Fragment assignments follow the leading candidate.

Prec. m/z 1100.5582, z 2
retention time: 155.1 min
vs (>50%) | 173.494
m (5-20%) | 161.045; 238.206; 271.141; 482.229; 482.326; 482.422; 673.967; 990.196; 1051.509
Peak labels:
  1051.509 y9
  271.141 b3
Top hit: AAQLPNDVVLQIMELC(+58.01)GATR (prob. 0.60)
Measured neutral mass: 2199.102 Da

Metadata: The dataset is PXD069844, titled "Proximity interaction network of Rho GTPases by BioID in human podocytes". Biological source: Homo sapiens. The sample: material: immortalized podocytes, streptavidin pulldown; treatment: BioID bait Rac1; genotype: nucleotide-free mutant. Digestion: trypsin. Instrument: Orbitrap Fusion.